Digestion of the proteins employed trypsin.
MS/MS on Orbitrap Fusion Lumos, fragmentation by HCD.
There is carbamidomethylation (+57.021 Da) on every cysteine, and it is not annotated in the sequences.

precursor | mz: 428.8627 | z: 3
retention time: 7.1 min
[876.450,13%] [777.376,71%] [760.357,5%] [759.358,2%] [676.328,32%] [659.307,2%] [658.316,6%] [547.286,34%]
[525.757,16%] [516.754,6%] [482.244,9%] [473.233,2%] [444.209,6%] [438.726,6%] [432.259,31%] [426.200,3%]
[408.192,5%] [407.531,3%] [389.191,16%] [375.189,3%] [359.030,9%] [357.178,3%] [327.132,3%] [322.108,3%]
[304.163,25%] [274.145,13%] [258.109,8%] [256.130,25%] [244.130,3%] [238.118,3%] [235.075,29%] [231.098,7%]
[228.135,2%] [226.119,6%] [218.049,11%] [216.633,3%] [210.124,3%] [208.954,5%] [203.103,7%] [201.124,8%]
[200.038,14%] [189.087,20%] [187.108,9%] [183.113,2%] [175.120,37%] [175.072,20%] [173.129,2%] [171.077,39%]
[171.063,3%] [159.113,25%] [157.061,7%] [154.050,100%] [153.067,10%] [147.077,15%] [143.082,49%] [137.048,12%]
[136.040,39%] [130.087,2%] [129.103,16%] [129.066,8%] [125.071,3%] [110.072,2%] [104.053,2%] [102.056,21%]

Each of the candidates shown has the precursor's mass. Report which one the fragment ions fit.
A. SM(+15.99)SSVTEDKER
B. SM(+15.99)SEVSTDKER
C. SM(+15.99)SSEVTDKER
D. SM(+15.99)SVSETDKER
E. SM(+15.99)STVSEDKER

A = SM(+15.99)SSVTEDKER.

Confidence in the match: 0.99
Assignments: 175.12 [y1], 304.16 [y2], 432.26 [y3], 216.63 [y3 2+], 547.29 [y4], 274.15 [y4 2+], 676.33 [y5], 777.38 [y6], 389.19 [y6 2+], 876.45 [y7], 438.73 [y7 2+], 482.24 [y8 2+], 525.76 [y9 2+], 235.08 [b2], 322.11 [b3], 658.32 [y5-H2O], 659.31 [y5-NH3], 760.36 [y6-NH3], 473.23 [y8-H2O 2+], 516.75 [y9-H2O 2+], 171.08 [b2-CH4SO], 258.11 [b3-CH4SO], 444.21 [b5-CH4SO], 407.53 [precursor-CH4SO 3+], 147.08 [internal SS-CO], 157.06 [internal SS-H2O], 159.11 [internal SV-CO], 173.13 [internal VT-CO], 175.07 [internal SS], 183.11 [internal VT-H2O], 187.11 [internal SV], 201.12 [internal VT], 203.10 [internal TE-CO], 231.10 [internal TE], 244.13 [internal DK], 375.19 [internal SSVT], 102.06 [immonium E], 104.05 [immonium M]